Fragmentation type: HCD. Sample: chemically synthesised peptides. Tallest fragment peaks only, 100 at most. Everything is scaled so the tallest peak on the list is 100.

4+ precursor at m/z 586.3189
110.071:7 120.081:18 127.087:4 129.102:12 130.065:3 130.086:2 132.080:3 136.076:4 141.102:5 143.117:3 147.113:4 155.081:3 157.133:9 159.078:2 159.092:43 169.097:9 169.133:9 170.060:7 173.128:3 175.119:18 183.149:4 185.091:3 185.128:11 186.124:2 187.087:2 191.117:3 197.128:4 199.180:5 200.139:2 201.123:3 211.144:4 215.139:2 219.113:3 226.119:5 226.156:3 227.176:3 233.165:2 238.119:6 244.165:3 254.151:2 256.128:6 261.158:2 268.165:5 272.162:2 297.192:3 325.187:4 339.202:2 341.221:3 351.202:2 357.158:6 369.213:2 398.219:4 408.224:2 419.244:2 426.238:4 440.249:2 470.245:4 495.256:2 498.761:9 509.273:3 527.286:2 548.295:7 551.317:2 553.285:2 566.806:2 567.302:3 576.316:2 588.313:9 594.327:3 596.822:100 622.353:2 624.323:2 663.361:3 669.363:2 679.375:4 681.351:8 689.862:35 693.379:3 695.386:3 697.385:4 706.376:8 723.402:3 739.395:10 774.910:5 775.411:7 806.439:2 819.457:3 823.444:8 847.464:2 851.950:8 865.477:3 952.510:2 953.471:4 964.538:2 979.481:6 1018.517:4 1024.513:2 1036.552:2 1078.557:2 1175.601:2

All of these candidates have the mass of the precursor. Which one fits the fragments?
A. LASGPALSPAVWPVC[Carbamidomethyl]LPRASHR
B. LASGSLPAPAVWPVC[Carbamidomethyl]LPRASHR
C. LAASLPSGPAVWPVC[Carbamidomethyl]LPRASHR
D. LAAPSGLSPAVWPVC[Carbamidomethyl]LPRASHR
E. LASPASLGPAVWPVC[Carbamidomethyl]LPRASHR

The peptide is LASPASLGPAVWPVC[Carbamidomethyl]LPRASHR (E). The b and y ions that match come to 17 for A, 16 for B, 16 for C, 16 for D and 20 for E.

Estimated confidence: 0.99
Peak identities:
imm H: 110.071
internal GP-CO: 127.087
internal PA-CO: 141.102
internal GP: 155.081
a2: 157.133
internal AS: 159.078
imm W: 159.092
internal PA: 169.097
internal PV-CO: 169.133
internal SL-CO: 173.128
y1: 175.119
internal LP-CO: 183.149
internal SP: 185.091
b2: 185.128
internal PV: 197.128
internal SL: 201.123
internal LP: 211.144
internal GPA: 226.119
internal ASP-H2O: 238.119
a3: 244.165
b3-H2O: 254.151
internal ASP: 256.128
internal LGP: 268.165
b3: 272.162
internal GPAV: 325.187
internal LGPA: 339.202
b4-H2O: 351.202
internal PVC[Carbamidomethyl]: 357.158
b4: 369.213
y10^3: 398.219
b5: 440.249
y4: 470.245
y8^2: 498.761
b6-H2O: 509.273
b6: 527.286
y9^2: 548.295
y10-NH3^2: 588.313
y10^2: 596.822
b7-H2O: 622.353
b8-H2O: 679.375
y11-NH3^2: 681.351
y11^2: 689.862
b8: 697.385
y6-NH3: 706.376
y6: 723.402
y12^2: 739.395
y13^2: 774.910
y13^2+i: 775.411
y7-NH3: 819.457
y14^2: 823.444
b10-H2O: 847.464
y15^2: 851.950
b10: 865.477
b11: 964.538
y8-NH3: 979.481
y9-NH3: 1078.557
y10-NH3: 1175.601